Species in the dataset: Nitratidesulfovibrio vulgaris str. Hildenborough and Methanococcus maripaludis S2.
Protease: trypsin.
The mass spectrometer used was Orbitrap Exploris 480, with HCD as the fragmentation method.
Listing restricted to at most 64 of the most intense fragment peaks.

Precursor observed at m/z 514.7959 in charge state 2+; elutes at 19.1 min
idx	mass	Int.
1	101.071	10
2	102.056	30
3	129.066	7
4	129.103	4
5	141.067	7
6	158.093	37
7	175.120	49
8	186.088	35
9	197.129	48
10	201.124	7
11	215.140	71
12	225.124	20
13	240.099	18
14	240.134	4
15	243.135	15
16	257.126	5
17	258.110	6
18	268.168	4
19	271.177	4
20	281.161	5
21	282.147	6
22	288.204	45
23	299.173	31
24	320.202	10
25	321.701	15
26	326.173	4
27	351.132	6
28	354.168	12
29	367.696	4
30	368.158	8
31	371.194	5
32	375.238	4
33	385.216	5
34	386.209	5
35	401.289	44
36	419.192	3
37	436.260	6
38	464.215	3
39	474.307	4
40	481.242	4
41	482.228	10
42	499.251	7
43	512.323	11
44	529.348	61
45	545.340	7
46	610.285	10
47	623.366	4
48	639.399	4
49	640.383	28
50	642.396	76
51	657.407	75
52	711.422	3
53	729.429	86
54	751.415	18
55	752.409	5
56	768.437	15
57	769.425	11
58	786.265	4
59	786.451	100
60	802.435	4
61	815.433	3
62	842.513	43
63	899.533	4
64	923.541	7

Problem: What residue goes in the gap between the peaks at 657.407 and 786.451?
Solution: The gap comes to 129.044. The residue that fits is glutamate (E), residue mass 129.043.

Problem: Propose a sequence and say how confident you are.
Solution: ELEQQIIR [99%]

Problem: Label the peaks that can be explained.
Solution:
- immonium Q, 101.071
- a1, 102.056
- y1-NH3, 158.093
- y1, 175.120
- a2, 215.140
- b2-H2O, 225.124
- internal EQ-H2O, 240.099
- b2, 243.135
- internal QQ, 257.126
- internal EQ, 258.110
- y2-NH3, 271.177
- y2, 288.204
- b3-H2O, 354.168
- internal LEQ, 371.194
- y6-NH3 2+, 385.216
- y3, 401.289
- b4-H2O, 482.228
- internal LEQQ, 499.251
- y4-NH3, 512.323
- y4, 529.348
- b5-H2O, 610.285
- y5-NH3, 640.383
- y5, 657.407
- y6-H2O, 768.437
- y6-NH3, 769.425
- y6, 786.451
- y7, 899.533
Looks chimeric with: NALSPAVISR [z=2] - b2 186.088, b3 299.173, y3 375.238, y4 474.307, y5 545.340, y6 642.396, y7 729.429, y8 842.513